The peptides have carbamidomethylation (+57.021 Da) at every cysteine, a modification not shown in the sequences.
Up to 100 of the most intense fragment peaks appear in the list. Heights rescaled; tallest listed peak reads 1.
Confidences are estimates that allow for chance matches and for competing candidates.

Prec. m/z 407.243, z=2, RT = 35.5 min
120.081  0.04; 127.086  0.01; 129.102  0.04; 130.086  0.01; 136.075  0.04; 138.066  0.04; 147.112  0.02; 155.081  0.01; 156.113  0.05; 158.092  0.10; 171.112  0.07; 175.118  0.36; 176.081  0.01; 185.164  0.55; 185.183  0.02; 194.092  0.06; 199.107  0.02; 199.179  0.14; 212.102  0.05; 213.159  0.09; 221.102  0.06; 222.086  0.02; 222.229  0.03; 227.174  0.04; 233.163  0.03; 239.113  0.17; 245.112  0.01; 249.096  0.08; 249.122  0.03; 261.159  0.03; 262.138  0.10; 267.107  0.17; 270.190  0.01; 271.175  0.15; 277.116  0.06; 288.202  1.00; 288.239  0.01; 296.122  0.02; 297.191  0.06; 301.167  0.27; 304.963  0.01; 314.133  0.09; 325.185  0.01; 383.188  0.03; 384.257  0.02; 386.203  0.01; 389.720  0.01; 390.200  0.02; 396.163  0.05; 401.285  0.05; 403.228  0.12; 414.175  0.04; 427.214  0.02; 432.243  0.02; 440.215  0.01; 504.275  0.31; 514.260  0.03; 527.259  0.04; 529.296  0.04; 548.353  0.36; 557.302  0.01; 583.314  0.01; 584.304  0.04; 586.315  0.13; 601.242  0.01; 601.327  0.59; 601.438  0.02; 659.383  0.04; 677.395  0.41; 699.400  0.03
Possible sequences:
#1 LVPTDLR (prob. 0.99)
Elemental formula: C36H64N10O11
Calculated monoisotopic mass: 812.4756 Da
Intensity explained: 57%
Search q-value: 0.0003
Protein match: Uridine diphosphate glucose pyrophosphatase NUDT14 (Nudt14, Q9D142)
Location: 131-137
Residues whose order the peaks leave open: L1-V2
Labelled peaks:
ion	m/z
y1-NH3+	158.092
int(PT-CO)	171.112
y1+	175.118
a2+	185.164
int(PT)	199.107
b2+	213.159
y2-H2O+	270.190
y2-NH3+	271.175
y2+	288.202
int(PTD-H2O)	296.122
y5++	301.167
int(PTD)	314.133
y3-NH3+	386.203
y3+	403.228
int(PTDL)	427.214
y4+	504.275
y5-H2O+	583.314
y5-NH3+	584.304
y5+	601.327

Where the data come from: The sample was obtained from Mus musculus. Sample details: material: male germ cells; fraction: fraction 2. Proteolysis was carried out with trypsin. Mass spectrometer: Q Exactive HF. Fragmentation method: HCD.